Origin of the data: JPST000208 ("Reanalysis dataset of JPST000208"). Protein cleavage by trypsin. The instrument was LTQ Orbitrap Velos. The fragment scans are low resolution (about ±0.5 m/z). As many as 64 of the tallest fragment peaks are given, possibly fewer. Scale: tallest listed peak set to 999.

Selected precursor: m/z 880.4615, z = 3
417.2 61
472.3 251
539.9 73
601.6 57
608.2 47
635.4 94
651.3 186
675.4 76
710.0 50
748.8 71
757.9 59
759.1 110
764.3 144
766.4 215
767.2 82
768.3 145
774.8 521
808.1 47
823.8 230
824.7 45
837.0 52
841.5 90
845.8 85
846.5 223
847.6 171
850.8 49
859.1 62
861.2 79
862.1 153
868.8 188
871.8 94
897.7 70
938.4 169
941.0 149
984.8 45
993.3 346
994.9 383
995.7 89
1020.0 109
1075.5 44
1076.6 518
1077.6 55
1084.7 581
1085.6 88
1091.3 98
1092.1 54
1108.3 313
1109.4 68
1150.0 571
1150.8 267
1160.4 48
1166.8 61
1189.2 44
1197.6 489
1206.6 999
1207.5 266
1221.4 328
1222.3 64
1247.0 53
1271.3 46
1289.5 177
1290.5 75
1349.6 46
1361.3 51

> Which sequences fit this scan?
VKLFYLDPDAQKLDFSSAEPEVK [0.99]

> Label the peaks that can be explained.
1206.6 -> y21²⁺, 1084.7 -> b19²⁺, 1150.0 -> y20²⁺, 774.8 -> y14²⁺, 1076.6 -> y19²⁺, 1197.6 -> b21²⁺, 994.9 -> y18²⁺, 993.3 -> y9, 1221.4 -> y11, 1108.3 -> y10, 472.3 -> y4, 846.5 -> y8, 766.4 -> b13²⁺, 651.3 -> b5, 938.4 -> y17²⁺, 941.0 -> b16²⁺, 764.3 -> b6, 759.1 -> y7, 1020.0 -> b18²⁺, 1091.3 -> b9 or y10-NH3, 871.8 -> y16-H2O²⁺, 675.4 -> y12²⁺, 1109.4 -> y10 isotope, 1222.3 -> y11 isotope, 1247.0 -> b22²⁺, 710.0 -> b12²⁺, 1349.6 -> y12, 1075.5 -> b19-H2O²⁺